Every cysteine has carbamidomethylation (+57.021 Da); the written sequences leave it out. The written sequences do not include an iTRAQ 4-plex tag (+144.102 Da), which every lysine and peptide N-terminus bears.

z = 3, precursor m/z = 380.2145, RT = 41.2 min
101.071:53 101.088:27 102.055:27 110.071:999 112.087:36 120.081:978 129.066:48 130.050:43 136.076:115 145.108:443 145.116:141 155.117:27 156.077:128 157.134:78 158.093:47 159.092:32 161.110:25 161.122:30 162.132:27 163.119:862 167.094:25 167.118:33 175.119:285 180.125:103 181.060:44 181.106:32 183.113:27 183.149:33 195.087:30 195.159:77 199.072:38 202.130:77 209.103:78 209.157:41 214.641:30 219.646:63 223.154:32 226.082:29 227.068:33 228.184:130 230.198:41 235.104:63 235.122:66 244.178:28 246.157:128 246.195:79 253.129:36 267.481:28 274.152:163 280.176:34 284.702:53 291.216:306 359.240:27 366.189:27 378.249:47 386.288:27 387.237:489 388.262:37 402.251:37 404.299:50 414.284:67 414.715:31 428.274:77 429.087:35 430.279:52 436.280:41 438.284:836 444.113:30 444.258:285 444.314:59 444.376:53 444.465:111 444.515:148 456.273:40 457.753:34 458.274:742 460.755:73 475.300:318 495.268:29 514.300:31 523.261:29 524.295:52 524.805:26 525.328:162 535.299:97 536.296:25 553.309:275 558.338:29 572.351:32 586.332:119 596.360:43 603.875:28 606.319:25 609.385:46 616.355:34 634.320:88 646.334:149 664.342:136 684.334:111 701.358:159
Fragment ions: y1 +K at 291.216, y2 +F at 438.284, y2²⁺ at 219.646, y3 +D at 553.309, b1 +E at 274.152, b2 +I at 387.237, b3 +A at 458.274, b4 +Q at 586.332, b5 +D at 701.358, y3-H2O at 535.299, y4-NH3 at 664.342, b5-NH3 at 684.334, a1 at 246.157, a2 at 359.240, a3 at 430.279, a4 at 558.338, imm(Q) at 101.071, imm(E) at 102.055, imm(F) at 120.081, tag ion at 145.108
Sequence: EIAQDFK (90%)
Chemical formula: C46[13C]6H83N11[15N]2O15
Mass error: -5.0 ppm
Explained intensity: 44%
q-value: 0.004
Measured neutral mass: 1137.622 Da
Order not fixed by the main ion series: none

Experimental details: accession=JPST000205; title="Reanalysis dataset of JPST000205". In terms of species, the sample is from Homo sapiens. Quantitative proteomics comparing a metastatic clone of the colorectal cancer cell line HCT116 with its non-metastatic parent clone. Samples were iTRAQ 4-plex labelled (metastatic: 116/117. Recorded for this sample: strain: HCT116; material: cells; health: colorectal cancer; itraq mix: metastatic clone (116, 117) vs non-metastatic parent clone (114, 115). Proteins were digested with trypsin. Measured on LTQ Orbitrap Velos.